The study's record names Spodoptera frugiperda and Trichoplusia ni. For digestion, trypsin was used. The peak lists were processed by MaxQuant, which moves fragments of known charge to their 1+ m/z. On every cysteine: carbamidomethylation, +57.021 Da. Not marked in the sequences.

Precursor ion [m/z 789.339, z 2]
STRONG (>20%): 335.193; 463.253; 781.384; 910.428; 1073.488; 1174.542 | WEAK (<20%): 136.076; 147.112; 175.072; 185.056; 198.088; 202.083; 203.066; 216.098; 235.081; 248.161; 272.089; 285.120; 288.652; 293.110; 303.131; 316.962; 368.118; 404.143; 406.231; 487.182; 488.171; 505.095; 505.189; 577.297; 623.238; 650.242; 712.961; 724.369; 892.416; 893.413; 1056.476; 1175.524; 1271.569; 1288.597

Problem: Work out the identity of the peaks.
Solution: 136.076 imm(Y) | 147.112 y1 | 175.072 a2 | 185.056 b2-18 | 198.088 int. NT-18 | 202.083 int. SN | 203.066 b2 | 216.098 int. NT | 248.161 y2 | 272.089 b3-18 | 285.120 int. SNT-18 | 303.131 int. SNT | 335.193 y3 | 404.143 b4 | 406.231 y4 | 463.253 y5 | 487.182 b5-18 | 505.189 b5 | 577.297 y6 | 650.242 b6-18 | 724.369 y7 | 781.384 y8 | 892.416 y9-18 | 893.413 y9-17 | 910.428 y9 | 1056.476 y10-17 | 1073.488 y10 | 1174.542 y11 | 1271.569 y12-17 | 1288.597 y12

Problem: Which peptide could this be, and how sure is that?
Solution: DSSNTYEGFNGASTK
Conf.: 99%
Also possible: none close

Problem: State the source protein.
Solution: Probable rRNA-processing protein EBP2 homolog (LOC113495264, A0A7E5VN60, Trichoplusia ni), residues 273 to 287.

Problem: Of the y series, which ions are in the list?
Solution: y1, y2, y3, y4, y5, y6, y7, y8, y9, y10, y11 and y12.

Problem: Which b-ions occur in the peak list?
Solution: b2, b4 and b5.

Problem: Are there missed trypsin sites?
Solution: It has none.